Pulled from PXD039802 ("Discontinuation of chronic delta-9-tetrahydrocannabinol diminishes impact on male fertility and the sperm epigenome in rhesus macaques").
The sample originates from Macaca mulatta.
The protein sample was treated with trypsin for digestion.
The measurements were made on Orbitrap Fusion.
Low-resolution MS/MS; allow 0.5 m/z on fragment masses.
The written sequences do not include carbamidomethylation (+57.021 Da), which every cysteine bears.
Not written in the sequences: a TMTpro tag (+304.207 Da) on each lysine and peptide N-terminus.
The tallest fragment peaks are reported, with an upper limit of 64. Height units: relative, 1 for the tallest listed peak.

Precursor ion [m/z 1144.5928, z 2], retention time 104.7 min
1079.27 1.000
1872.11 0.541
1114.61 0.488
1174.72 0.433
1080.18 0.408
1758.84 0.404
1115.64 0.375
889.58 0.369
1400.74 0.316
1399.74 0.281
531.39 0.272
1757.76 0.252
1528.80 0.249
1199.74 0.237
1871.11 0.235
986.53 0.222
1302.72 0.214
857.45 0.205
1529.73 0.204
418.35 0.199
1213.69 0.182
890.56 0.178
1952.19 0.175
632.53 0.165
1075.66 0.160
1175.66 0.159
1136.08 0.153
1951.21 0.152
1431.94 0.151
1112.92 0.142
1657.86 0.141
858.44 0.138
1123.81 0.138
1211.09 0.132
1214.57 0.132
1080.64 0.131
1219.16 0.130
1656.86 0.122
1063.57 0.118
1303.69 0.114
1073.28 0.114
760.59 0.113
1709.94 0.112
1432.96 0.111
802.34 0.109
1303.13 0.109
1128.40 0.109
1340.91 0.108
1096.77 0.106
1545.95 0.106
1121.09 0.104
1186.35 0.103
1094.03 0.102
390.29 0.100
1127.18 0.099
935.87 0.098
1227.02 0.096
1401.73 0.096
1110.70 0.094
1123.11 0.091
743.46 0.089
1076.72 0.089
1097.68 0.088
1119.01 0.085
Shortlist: {"LLTQEWVQENYLEYR": "99%"}
Mods: only the fixed ones
Calculated mass: 2287.1809 Da
Matched intensity: 51%
Bonds covered: 11 of 14
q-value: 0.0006
Precursor neutral mass: 2287.171 Da
Peak identities:
1079.27 1.000 = unknown
1872.11 0.541 = unknown
1114.61 0.488 = y8
1174.72 0.433 = b7
1080.18 0.408 = unknown
1758.84 0.404 = unknown
1115.64 0.375 = y8 isotope
889.58 0.369 = b5
1400.74 0.316 = unknown
1399.74 0.281 = y10
531.39 0.272 = b2
1757.76 0.252 = y13
1528.80 0.249 = y11
1199.74 0.237 = unknown
1871.11 0.235 = unknown
986.53 0.222 = y7
1302.72 0.214 = b8
857.45 0.205 = y6
1529.73 0.204 = y11 isotope
418.35 0.199 = b1
1213.69 0.182 = y9
890.56 0.178 = b5 isotope
1952.19 0.175 = b13 isotope
632.53 0.165 = b3
1075.66 0.160 = b6
1175.66 0.159 = b7 isotope
1136.08 0.153 = unknown
1951.21 0.152 = b13
1431.94 0.151 = b9
1112.92 0.142 = unknown
1657.86 0.141 = y12 isotope
858.44 0.138 = y6 isotope
1123.81 0.138 = unknown
1211.09 0.132 = unknown
1214.57 0.132 = y9 isotope
1080.64 0.131 = unknown
1219.16 0.130 = unknown
1656.86 0.122 = y12
1063.57 0.118 = unknown
1303.69 0.114 = unknown
1073.28 0.114 = unknown
760.59 0.113 = b4
1709.94 0.112 = unknown
1432.96 0.111 = b9 isotope
802.34 0.109 = unknown
1303.13 0.109 = unknown
1128.40 0.109 = unknown
1340.91 0.108 = unknown
1096.77 0.106 = unknown
1545.95 0.106 = b10
1121.09 0.104 = unknown
1186.35 0.103 = unknown
1094.03 0.102 = unknown
390.29 0.100 = a1
1127.18 0.099 = unknown
935.87 0.098 = unknown
1227.02 0.096 = unknown
1401.73 0.096 = unknown
1110.70 0.094 = unknown
1123.11 0.091 = unknown
743.46 0.089 = y5
1076.72 0.089 = b6 isotope
1097.68 0.088 = unknown
1119.01 0.085 = unknown